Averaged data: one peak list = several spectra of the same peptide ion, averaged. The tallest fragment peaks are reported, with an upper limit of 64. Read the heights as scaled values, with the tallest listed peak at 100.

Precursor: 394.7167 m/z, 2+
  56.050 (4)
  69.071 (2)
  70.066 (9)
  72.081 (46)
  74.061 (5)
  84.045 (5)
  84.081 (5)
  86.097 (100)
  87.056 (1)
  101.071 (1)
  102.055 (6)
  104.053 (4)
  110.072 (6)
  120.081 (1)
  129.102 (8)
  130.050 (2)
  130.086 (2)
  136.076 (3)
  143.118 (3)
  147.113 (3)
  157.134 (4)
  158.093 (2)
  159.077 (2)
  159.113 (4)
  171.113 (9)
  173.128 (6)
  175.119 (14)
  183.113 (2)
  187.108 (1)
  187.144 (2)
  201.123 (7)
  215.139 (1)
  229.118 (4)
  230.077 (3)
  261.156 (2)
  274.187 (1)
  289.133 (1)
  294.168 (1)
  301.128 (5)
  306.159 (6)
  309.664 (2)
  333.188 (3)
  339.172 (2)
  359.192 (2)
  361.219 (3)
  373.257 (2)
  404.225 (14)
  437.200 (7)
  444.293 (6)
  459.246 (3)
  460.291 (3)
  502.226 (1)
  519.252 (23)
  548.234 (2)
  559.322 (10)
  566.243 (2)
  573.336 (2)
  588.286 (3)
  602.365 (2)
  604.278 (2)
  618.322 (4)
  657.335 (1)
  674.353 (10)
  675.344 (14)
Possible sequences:
#1 LGVN[Deamidated]AGTR (99%)
Modified residues: deamidation on N4
Matched intensity: 58%
Cleavages seen: 6 of 7
Matched peaks:
imm. L/I	86.097
imm. V	72.081
y5	519.252
y7	675.344
y1	175.119
y4	404.225
b2	171.113
imm. T	74.061
y6	618.322
y3	333.188
a2	143.118
y1-NH3	158.093
int. GT	159.077
y6 2+	309.664
y7-H2O	657.335
y5-NH3	502.226

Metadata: The specimen is from Escherichia coli. Dissociation method: HCD.